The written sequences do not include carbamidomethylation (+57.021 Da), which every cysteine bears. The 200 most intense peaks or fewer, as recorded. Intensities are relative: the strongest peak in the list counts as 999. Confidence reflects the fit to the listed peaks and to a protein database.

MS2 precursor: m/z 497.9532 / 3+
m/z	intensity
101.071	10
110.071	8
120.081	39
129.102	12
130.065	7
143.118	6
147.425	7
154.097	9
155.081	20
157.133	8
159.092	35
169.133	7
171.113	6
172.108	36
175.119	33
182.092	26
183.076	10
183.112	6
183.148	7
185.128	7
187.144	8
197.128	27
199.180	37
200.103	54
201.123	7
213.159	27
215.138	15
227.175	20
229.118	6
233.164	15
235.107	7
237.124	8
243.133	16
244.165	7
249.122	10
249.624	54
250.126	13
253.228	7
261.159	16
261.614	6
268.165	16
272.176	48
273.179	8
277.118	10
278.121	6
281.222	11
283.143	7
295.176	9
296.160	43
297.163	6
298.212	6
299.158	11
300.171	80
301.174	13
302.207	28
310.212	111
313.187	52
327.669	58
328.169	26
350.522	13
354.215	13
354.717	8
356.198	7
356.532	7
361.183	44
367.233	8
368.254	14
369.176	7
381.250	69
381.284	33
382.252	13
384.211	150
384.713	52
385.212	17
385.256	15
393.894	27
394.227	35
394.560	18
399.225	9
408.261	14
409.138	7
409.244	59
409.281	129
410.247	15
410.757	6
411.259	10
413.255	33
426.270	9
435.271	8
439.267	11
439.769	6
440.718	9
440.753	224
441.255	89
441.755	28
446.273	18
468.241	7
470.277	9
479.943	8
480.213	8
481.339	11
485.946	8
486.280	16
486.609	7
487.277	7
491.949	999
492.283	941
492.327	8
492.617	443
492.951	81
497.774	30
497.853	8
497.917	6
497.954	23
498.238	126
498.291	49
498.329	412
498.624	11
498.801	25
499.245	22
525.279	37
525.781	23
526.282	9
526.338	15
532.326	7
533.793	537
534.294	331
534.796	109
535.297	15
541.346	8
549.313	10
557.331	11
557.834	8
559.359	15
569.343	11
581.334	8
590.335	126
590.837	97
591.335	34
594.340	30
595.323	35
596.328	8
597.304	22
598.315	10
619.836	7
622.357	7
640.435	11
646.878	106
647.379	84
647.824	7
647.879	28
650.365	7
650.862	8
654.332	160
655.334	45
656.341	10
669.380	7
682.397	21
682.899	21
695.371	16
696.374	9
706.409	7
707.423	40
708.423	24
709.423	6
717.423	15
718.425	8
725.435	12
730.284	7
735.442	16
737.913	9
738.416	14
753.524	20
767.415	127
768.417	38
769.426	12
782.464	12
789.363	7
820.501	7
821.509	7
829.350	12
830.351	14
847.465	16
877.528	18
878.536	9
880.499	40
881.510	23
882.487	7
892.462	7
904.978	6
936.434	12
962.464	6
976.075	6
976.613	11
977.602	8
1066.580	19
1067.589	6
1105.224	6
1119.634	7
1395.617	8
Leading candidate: QALIWLLGVHGER
Probability correct: 99%
Lower-ranked matches: none in contention
Modifications: none
Molecular formula: C69H110N20O17
Monoisotopic mass: 1490.8358 Da
Error: +1.3 ppm
Stretches of unproven order: G11-E12
Assigned peaks: [(175.119, "y1"), (361.183, "y3"), (249.624, "y4 2+"), (597.304, "y5"), (299.158, "y5 2+"), (654.332, "y6"), (327.669, "y6 2+"), (767.415, "y7"), (384.211, "y7 2+"), (880.499, "y8"), (440.753, "y8 2+"), (1066.580, "y9"), (533.793, "y9 2+"), (590.335, "y10 2+"), (393.894, "y10 3+"), (646.878, "y11 2+"), (682.397, "y12 2+"), (200.103, "b2"), (313.187, "b3"), (426.270, "b4"), (725.435, "b6"), (525.279, "y9-NH3 2+"), (581.334, "y10-H2O 2+"), (182.092, "b2-H2O"), (183.076, "b2-NH3"), (295.176, "b3-H2O"), (296.160, "b3-NH3"), (408.261, "b4-H2O"), (409.244, "b4-NH3"), (594.340, "b5-H2O"), (595.323, "b5-NH3"), (707.423, "b6-H2O"), (820.501, "b7-H2O"), (877.528, "b8-H2O"), (557.331, "b10-H2O 2+"), (650.365, "b12-H2O 2+"), (650.862, "b12-NH3 2+"), (101.071, "a1"), (172.108, "a2"), (491.949, "p-H2O 3+"), (497.954, "p 3+"), (143.118, "internal LG-CO"), (157.133, "internal AL-CO"), (171.113, "internal LG"), (185.128, "internal AL"), (199.180, "internal LI-CO"), (227.175, "internal LI"), (272.176, "internal IW-CO"), (298.212, "internal ALI"), (300.171, "internal IW"), (413.255, "internal LIW"), (470.277, "internal WLLG"), (526.338, "internal LIWL"), (110.071, "imm. H"), (159.092, "imm. W"), (250.126, "y4 2+ 13C"), (273.179, "internal IW-CO 13C"), (297.163, "b3-NH3 13C"), (301.174, "internal IW 13C"), (328.169, "y6 2+ 13C"), (384.713, "y7 2+ 13C"), (385.212, "y7 2+ 13C2"), (394.227, "y10 3+ 13C"), (394.560, "y10 3+ 13C2"), (410.247, "b4-NH3 13C"), (441.255, "y8 2+ 13C"), (441.755, "y8 2+ 13C2"), (492.283, "p-H2O 3+ 13C"), (492.617, "p-H2O 3+ 13C2"), (492.951, "p-H2O 3+ 13C3"), (525.781, "y9-NH3 2+ 13C"), (526.282, "y9-NH3 2+ 13C2"), (534.294, "y9 2+ 13C"), (534.796, "y9 2+ 13C2"), (535.297, "y9 2+ 13C3"), (557.834, "b10-H2O 2+ 13C"), (590.837, "y10 2+ 13C"), (591.335, "y10 2+ 13C2"), (596.328, "b5-NH3 13C"), (647.379, "y11 2+ 13C"), (647.879, "y11 2+ 13C2"), (655.334, "y6 13C"), (656.341, "y6 13C2"), (682.899, "y12 2+ 13C"), (708.423, "b6-H2O 13C"), (709.423, "b6-H2O 13C2"), (768.417, "y7 13C"), (769.426, "y7 13C2"), (821.509, "b7-H2O 13C"), (878.536, "b8-H2O 13C"), (881.510, "y8 13C"), (1067.589, "y9 13C")]
Likely also present: KEDSISEFLSLAR (3+), giving y4 446.273, y5 559.359, b7 789.363, b8 936.434

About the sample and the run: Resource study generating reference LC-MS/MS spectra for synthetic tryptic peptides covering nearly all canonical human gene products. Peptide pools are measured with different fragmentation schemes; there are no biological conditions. The sample: run type: standard. Ion dissociation was performed by HCD. These are synthetic peptides, not a digest.